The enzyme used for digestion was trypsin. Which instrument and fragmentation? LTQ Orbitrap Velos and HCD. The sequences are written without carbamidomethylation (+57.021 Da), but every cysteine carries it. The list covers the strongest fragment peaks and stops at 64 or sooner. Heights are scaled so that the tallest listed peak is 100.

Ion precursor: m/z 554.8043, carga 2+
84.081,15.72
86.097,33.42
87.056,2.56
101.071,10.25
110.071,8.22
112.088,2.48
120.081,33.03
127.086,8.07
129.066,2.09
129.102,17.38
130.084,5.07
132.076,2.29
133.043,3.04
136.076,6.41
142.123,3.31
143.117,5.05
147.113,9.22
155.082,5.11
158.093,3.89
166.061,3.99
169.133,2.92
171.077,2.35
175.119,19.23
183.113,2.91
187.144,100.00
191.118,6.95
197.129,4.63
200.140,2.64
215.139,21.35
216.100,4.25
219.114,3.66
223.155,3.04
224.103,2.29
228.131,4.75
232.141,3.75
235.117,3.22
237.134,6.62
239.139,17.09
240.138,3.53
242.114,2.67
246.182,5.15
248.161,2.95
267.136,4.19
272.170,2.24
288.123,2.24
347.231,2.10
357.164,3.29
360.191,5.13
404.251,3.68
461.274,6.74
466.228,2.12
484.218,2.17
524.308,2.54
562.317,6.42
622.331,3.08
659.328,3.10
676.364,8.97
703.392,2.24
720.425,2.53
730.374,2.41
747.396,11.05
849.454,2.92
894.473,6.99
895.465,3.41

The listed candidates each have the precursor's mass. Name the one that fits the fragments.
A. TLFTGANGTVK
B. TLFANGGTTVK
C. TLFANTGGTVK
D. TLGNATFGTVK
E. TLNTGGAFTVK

C = TLFANTGGTVK. Matched ions (b and y): 7 for A, 8 for B, 10 for C, 6 for D and 5 for E.

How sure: 0.99
Peaks accounted for:
- a2, 187.144
- imm(L/I), 86.097
- imm(F), 120.081
- b2, 215.139
- y1-18, 129.102
- imm(K-17), 84.081
- y8, 747.396
- y1, 147.113
- y7, 676.364
- y9, 894.473
- internal-FA-28, 191.118
- y5, 461.274
- y6, 562.317
- y2, 246.182
- y1-17, 130.084
- b2-18, 197.129
- internal-NT, 216.100
- y4, 404.251
- internal-FA, 219.114
- y7-17, 659.328
- imm(N), 87.056
- y8-17, 730.374
- y3, 347.231